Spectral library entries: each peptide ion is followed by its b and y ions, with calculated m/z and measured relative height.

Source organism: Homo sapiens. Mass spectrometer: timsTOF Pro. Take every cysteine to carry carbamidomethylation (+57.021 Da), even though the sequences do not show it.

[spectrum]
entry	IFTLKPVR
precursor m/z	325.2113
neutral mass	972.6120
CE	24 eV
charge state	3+
         m/z     Relative   annotation
     274.187         1678           y2
     357.237         1322         y6²⁺
     371.240        10000           y3
     499.335         4644           y4
     612.419         4607           y5
     713.467         3606           y6

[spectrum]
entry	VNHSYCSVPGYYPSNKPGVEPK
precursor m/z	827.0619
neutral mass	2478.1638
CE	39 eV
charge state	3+
         m/z     Relative   annotation
     244.166         5190           y2
     351.178         2115           b3
     373.208         3269           y3
     381.155         3364         b6²⁺
     424.671         3943         b7²⁺
     438.210         6729           b4
     526.790         5288        y10²⁺
     551.243         4614        b10²⁺
     601.273         4905           b5
     608.322         6440        y11²⁺
     626.351         8076           y6
     632.774         5190        b11²⁺
     714.306         6060        b12²⁺
     754.446         5288           y7
     761.304         6826           b6
     766.891        10000        y14²⁺
     816.425         5098        y15²⁺
     848.336         4038           b7
     859.941         6636        y16²⁺
     868.489         4712           y8
     947.404         5479           b8
     955.521         3174           y9
    1021.488         5674        y18²⁺
    1052.573         3845          y10
    1065.004         5771        y19²⁺
    1101.478         4326          b10
    1118.510         5479        b20²⁺
    1133.533         4519        y20²⁺
    1215.637         1154          y11
    1264.542         1923          b11
    1427.605         3364          b12
    1532.774         2886          y14

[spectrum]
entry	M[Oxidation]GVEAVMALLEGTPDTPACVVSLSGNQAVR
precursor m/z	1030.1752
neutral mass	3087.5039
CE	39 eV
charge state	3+
         m/z     Relative   annotation
     274.187         2030           y2
     345.224         3608           y3
     433.175         3608           b4
     473.283         4812           y4
     504.212         2406           b5
     515.786         5112        y10²⁺
     565.320         6689        y11²⁺
     587.326         1954           y5
     603.281         5562           b6
     644.347         6392           y6
     645.335         8271        y12²⁺
     729.380         3232        y14²⁺
     731.379         6240           y7
     734.321         4285           b7
     779.904         6919        y15²⁺
     805.358         8047           b8
     844.464         6689           y8
     885.944        10000        y17²⁺
     918.442         6392           b9
     931.496         7593           y9
     936.468         5488        y18²⁺
     964.978         3984        y19²⁺
    1029.500         8271        y20²⁺
    1030.564         3984          y10
    1031.526         3459          b10
    1086.042         4736        y21²⁺
    1129.632         6768          y11
    1142.584         4211        y22²⁺
    1160.569         2932          b11
    1217.590         1954          b12
    1289.663         1954          y12
    1318.638         2556          b13
    1457.753          827          y14